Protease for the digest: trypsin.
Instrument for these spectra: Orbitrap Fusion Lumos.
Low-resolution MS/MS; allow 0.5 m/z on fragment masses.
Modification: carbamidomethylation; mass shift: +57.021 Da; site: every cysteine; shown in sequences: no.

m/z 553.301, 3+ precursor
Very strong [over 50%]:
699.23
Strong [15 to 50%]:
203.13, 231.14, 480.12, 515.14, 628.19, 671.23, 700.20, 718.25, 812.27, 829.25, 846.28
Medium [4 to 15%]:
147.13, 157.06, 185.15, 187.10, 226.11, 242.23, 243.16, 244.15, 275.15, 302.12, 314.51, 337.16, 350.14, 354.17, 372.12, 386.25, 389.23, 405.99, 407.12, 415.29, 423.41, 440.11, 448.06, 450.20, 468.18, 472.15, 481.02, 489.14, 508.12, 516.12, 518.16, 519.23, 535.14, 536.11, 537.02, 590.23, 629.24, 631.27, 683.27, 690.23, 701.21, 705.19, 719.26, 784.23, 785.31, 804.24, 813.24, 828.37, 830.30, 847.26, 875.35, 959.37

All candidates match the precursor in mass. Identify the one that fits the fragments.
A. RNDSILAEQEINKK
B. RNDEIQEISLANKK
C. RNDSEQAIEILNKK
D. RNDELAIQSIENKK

Pick D, RNDELAIQSIENKK. The b and y ion matches total 11 for A, 9 for B, 5 for C and 18 for D.

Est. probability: 99%
Assignments:
  147.13 y(1)
  275.15 y(2)
  389.23 y(3)
  518.16 y(4)
  631.27 y(5)
  718.25 y(6)
  846.28 y(7)
  959.37 y(8)
  480.12 y(8)(2+)
  515.14 b(4)
  628.19 b(5)
  699.23 b(6)
  350.14 b(6)(2+)
  812.27 b(7)
  372.12 y(3)-17
  828.37 y(7)-18
  683.27 b(12)-18(2+)
  671.23 a(6)
  516.12 b(4) M+1
  629.24 b(5) M+1
  700.20 b(6) M+1
  719.26 y(6) M+1
  813.24 b(7) M+1
  847.26 y(7) M+1